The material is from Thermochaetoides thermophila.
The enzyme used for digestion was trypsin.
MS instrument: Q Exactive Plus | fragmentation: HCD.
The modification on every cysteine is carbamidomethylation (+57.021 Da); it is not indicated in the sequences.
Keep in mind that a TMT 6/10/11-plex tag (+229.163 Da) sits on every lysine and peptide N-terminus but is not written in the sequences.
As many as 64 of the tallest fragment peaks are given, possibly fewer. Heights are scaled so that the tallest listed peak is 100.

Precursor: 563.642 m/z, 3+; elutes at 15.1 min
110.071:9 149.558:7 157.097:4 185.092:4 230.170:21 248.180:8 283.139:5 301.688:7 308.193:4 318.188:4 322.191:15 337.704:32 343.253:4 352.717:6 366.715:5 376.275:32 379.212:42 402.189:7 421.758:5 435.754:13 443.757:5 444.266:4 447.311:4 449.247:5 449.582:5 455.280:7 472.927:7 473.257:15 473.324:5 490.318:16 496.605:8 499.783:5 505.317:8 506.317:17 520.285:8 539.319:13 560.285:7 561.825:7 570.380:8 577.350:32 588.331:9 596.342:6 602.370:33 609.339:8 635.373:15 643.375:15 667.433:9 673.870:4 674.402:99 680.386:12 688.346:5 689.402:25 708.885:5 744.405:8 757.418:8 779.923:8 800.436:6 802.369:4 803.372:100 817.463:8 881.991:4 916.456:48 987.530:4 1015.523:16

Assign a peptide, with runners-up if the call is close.
DQSQDLVPSNK [99%]

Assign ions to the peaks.
int. PS-CO at 157.097; int. PS at 185.092; intact tag at 230.170; y4 2+ at 337.704; y1 at 376.275; b2 at 473.257; y2 at 490.318; b3 at 560.285; y3 at 577.350; y4 at 674.402; b4 at 688.346; b5 at 803.372; b6 at 916.456; a7 at 987.530; b7 at 1015.523
Probably co-isolated: LYHNLQSPEK (3+, m/z 562.99): y2 at 505.317; b2 at 506.317; y3 at 602.370; b3 at 643.375; y4 at 689.402; b4 at 757.418; y5 at 817.463